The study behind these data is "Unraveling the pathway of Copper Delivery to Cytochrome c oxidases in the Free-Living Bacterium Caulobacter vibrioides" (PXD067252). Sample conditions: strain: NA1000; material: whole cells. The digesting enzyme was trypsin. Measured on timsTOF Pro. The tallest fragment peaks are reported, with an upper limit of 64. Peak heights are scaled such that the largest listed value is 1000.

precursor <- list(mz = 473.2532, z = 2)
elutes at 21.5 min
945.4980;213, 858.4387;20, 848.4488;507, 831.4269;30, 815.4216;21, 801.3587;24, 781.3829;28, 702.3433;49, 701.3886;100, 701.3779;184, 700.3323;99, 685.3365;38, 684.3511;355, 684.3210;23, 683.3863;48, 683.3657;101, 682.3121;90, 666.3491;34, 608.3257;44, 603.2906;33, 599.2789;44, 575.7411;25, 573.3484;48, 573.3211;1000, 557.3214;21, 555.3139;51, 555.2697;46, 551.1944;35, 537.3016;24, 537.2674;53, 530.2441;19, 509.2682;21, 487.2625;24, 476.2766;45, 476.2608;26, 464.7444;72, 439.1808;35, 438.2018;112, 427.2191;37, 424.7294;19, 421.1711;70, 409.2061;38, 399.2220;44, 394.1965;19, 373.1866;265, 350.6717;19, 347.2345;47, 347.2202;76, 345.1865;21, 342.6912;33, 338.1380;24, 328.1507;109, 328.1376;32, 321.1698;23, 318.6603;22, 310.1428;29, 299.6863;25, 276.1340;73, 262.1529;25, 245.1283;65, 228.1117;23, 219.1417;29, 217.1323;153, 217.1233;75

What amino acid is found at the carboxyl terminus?
It is lysine (K).

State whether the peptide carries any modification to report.
No reportable modification.

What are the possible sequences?
1. PFQPETVK 99%

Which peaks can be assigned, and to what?
217.13 (a2); 245.13 (b2); 276.13 (int(FQ)); 328.15 (int(PET)); 345.19 (a3); 347.23 (y3); 373.19 (b3); 424.73 (y7++); 427.22 (int(PETV)); 464.74 (p-NH3++); 476.28 (y4); 555.31 (y5-H2O); 573.32 (y5); 599.28 (b5); 682.31 (b6-H2O); 683.37 (y6-H2O); 684.35 (y6-NH3); 700.33 (b6); 701.38 (y6); 781.38 (b7-H2O); 831.43 (y7-NH3); 848.45 (y7); 945.50 (p)

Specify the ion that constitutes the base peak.
At m/z 573.3211: y5, corresponding to the last 5 residues (PETVK), charge 1+.

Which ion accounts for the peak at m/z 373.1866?
m/z 373.1866 is b3: the first 3 residues (PFQ), charge 1+.

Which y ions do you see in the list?
y3, y4, y5, y6 and y7.

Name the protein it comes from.
Anti-anti sigma factor/receiver protein PhyR (phyR, A0A0H3CBZ6), residues 241 to 248.